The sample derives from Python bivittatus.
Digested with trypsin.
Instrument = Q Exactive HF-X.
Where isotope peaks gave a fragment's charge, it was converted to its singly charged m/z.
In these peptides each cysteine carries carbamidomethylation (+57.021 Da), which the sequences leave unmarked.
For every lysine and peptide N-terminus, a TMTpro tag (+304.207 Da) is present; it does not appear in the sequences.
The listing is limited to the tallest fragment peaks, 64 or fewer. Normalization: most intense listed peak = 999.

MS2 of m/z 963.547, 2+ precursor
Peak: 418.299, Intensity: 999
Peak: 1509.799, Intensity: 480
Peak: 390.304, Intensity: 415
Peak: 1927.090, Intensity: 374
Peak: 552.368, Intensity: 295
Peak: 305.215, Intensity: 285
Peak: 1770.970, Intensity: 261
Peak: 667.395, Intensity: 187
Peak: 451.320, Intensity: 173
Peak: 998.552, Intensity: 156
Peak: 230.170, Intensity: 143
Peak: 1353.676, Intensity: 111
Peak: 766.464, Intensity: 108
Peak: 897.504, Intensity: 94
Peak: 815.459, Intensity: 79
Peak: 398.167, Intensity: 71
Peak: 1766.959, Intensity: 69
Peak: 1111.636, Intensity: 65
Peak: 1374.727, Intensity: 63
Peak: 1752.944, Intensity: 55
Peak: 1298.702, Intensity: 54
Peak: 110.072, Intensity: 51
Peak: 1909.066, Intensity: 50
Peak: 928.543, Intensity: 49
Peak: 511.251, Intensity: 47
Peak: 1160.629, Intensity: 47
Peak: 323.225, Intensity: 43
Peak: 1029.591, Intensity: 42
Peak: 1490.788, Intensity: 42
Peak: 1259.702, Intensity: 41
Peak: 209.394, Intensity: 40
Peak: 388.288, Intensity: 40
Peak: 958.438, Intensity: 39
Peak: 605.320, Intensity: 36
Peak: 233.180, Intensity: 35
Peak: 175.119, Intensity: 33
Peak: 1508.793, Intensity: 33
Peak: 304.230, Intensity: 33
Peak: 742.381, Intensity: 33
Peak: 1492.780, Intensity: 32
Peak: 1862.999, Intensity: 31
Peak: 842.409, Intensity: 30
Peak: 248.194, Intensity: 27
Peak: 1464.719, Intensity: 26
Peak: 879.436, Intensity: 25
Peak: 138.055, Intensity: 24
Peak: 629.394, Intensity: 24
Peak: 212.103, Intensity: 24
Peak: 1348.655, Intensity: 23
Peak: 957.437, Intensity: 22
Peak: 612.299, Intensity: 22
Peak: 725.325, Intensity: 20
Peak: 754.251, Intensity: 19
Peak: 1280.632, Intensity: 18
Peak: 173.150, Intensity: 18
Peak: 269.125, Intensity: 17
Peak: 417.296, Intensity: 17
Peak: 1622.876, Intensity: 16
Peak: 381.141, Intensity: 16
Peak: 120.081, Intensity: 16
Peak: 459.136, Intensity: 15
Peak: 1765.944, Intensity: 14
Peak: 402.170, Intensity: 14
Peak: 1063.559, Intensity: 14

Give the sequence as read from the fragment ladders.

The precursor sits at m/z 963.547 with charge 2+, so the neutral mass is 1925.079 Da.

Take water plus a proton (19.018) as the start and read the y series from the C-terminus:
y1 451.320: +432.302 = K(+304.21)
y2 552.368: +101.048 = T
y3 667.395: +115.027 = D
y4 766.464: +99.069 = V
y5 897.504: +131.040 = M
y6 998.552: +101.048 = T
y7 1111.636: +113.084 = L/I
y ion 1508.793: +397.157 = an unread stretch
Last y -> MH+ (whole peptide): 417.29 = L/I with the terminal +304.21

Beginning at a proton (1.007), read the b ions from the N-terminus:
b1 418.299: +417.292 = L/I with the terminal +304.21
b3 629.394: +211.095 = perhaps N + P (order unknown)
b ion 815.459: +186.065 = perhaps W, or A + D, or E + G (order unknown)
b ion 928.543: +113.084 = L/I
b ion 1029.591: +101.048 = T
b ion 1160.629: +131.038 = M
b ion 1259.702: +99.073 = V
b ion 1374.727: +115.025 = D
End of the b ladder to MH+ - H2O: 533.35 = perhaps K(+304.21) + T (order unknown)

Result: L<211.095><186.065>LTMVDTK, incomplete where a mass is shown. Read L as L or I.

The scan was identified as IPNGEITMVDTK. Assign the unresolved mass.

The gap of 211.095 is PN, calculated 211.096.
The gap of 186.065 is GE, calculated 186.064.
Its calculated mass is 1925.079 Da, and the precursor gives 1925.079.

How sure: 0.99
Marked peaks: 418.299 [b1] | 390.304 [a1] | 552.368 [y2] | 305.215 [tag ion] | 667.395 [y3] | 451.320 [y1] | 998.552 [y6] | 766.464 [y4] | 897.504 [y5] | 815.459 [b5] | 398.167 [PNGE internal] | 1111.636 [y7] | 1374.727 [b10] | 928.543 [b6] | 511.251 [PNGEI internal] | 1160.629 [b8] | 1029.591 [b7] | 1490.788 [y11-H2O] | 1259.702 [b9] | 1508.793 [y11] | 629.394 [b3] | 212.103 [PN internal] | 612.299 [PNGEIT internal] | 269.125 [PNG internal]